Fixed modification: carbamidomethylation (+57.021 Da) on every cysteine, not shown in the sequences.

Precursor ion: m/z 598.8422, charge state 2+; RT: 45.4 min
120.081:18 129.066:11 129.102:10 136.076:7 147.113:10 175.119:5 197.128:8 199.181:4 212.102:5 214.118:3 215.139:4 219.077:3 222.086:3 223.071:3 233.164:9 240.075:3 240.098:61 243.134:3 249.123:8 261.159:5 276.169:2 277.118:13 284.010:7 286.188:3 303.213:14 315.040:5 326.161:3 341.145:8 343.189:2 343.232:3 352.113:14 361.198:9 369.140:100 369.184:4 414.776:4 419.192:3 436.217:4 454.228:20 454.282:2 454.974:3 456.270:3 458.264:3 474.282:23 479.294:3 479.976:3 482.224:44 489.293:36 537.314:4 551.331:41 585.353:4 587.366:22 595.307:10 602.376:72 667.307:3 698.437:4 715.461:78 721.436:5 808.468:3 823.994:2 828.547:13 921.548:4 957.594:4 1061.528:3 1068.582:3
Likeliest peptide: (-17.03)-QQEIILWRK
How sure: 0.99
Also possible: none
Modified residues: cyclisation to pyroglutamate on the N-terminus
Molecular formula: C56H89N15O14
Precursor mass error: -1.2 ppm
Intensity explained: 67%
Precursor neutral mass: 1195.670 Da
Order taken from the database: Q1-Q2
Interpreted peaks:
147.113: y1
303.213: y2
489.293: y3
602.376: y4
715.461: y5
828.547: y6
414.776: y6^2+
957.594: y7
479.294: y7^2+
240.098: b2
369.140: b3
482.224: b4
595.307: b5
129.102: y1-H2O
286.188: y2-NH3
585.353: y4-NH3
698.437: y5-NH3
222.086: b2-H2O
223.071: b2-NH3
352.113: b3-NH3
212.102: a2
341.145: a3
454.228: a4
215.139: internal EI-CO
243.134: internal EI
343.189: internal WR
456.270: internal LWR

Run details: The material is from Homo sapiens. Enzyme used for proteolysis: trypsin. Method used for fragmentation: HCD.